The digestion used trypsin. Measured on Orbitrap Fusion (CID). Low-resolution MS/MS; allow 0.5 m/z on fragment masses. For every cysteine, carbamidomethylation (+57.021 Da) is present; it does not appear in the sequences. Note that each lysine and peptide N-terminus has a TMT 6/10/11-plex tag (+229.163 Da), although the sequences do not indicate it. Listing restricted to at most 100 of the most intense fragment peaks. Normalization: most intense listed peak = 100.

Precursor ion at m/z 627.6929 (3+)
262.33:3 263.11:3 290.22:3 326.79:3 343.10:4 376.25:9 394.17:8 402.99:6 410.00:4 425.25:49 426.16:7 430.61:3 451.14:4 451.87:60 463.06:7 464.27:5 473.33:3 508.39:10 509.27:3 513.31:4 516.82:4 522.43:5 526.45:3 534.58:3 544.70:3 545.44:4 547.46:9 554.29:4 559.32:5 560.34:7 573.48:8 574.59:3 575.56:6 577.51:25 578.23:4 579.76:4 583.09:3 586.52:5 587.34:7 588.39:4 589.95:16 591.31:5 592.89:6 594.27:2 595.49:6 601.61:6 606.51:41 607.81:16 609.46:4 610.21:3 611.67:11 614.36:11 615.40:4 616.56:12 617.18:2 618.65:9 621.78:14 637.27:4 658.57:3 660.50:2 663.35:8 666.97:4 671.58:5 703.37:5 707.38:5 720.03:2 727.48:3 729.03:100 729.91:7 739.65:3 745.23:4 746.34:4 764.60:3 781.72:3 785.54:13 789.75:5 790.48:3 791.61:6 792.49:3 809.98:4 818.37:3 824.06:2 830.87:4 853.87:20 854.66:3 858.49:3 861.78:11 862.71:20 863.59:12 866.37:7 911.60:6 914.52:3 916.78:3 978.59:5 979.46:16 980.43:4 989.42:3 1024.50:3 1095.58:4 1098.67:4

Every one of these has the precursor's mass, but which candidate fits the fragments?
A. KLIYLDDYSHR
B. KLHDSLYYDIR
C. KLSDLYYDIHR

C.

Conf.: almost certain
Identified fragments: 425.25 is y3, 426.16 is y3 iso1, 451.87 is b4²⁺, 508.39 is b5²⁺, 587.34 is b1, 588.39 is b1 iso1, 589.95 is b6²⁺, 621.78 is precursor-H2O³⁺, 703.37 is y5, 729.03 is b8²⁺, 785.54 is b9²⁺, 853.87 is b10²⁺, 866.37 is y6, 979.46 is y7, 980.43 is y7 iso1